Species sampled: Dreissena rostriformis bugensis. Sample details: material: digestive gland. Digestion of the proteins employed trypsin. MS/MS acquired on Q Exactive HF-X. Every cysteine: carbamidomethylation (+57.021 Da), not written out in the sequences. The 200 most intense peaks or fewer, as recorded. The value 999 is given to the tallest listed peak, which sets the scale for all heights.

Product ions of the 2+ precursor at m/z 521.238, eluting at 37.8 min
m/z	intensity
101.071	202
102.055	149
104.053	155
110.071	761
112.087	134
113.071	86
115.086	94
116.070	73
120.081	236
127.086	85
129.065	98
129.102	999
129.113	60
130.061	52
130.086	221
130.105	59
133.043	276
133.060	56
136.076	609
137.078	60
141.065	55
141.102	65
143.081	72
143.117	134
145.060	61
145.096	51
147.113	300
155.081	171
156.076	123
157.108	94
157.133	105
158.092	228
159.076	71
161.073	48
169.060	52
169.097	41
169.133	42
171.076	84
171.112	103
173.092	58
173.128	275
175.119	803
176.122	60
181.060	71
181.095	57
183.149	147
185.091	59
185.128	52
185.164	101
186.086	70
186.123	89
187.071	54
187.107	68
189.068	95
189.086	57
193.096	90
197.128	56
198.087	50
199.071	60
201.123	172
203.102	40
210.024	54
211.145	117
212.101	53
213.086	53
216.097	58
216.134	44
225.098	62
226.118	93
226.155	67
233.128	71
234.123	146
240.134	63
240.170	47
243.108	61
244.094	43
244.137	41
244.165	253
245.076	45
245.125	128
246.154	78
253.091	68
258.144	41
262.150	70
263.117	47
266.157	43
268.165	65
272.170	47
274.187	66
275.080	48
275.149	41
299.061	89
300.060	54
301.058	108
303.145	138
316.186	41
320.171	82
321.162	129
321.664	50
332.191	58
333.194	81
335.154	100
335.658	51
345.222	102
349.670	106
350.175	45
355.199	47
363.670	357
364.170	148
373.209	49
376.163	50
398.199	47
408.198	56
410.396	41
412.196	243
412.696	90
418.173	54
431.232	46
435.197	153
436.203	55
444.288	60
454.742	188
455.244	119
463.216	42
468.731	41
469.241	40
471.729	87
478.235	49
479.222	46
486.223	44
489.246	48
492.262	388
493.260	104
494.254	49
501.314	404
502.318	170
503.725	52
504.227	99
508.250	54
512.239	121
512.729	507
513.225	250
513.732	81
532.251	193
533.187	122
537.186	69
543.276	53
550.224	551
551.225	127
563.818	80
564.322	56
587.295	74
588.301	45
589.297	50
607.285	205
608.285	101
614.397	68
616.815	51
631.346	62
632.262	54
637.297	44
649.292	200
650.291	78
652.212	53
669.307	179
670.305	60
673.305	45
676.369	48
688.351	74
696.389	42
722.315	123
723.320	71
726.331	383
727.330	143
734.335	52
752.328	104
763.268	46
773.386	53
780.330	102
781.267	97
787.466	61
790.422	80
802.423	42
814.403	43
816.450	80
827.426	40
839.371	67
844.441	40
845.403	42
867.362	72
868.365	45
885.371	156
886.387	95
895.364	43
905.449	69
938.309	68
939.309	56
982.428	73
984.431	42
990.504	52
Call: RYDDVMSR
Conf.: strong
Also possible: -
Monoisotopic mass: 1040.4709 Da
Matched intensity: 27%
Bond coverage: 7 of 7
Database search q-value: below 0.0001
Observed mass: 1040.461 Da
Residues the ladder does not order: none
Labelled peaks:
| m/z | ion |
|---|---|
| 104.053 | immonium M |
| 112.087 | immonium R-NH3 |
| 129.113 | a1 |
| 136.076 | immonium Y |
| 137.078 | immonium Y M+1 |
| 157.108 | y1-H2O |
| 158.092 | y1-NH3 |
| 175.119 | y1 |
| 176.122 | y1 M+1 |
| 244.137 | y2-H2O |
| 245.125 | y2-NH3 |
| 262.150 | y2 |
| 303.145 | b2-NH3 |
| 320.171 | b2 |
| 376.163 | y3-NH3 |
| 418.173 | b3-NH3 |
| 435.197 | b3 |
| 436.203 | b3 M+1 |
| 492.262 | y4 |
| 512.239 | precursor-H2O++ |
| 512.729 | precursor-NH3++ |
| 550.224 | b4 |
| 551.225 | b4 M+1 |
| 607.285 | y5 |
| 608.285 | y5 M+1 |
| 632.262 | b5-NH3 |
| 649.292 | b5 |
| 650.291 | b5 M+1 |
| 722.315 | y6 |
| 723.320 | y6 M+1 |
| 780.330 | b6 |
| 839.371 | a7 |
| 867.362 | b7 |
| 868.365 | b7 M+1 |
| 885.371 | y7 |
Probably mixed in: SGDKGNNCNIGVVAR, 3+, precursor 520.92. Ions: b2 145.060, y2 246.154, y3 345.222, y4 444.288, y5 501.314, y6 614.397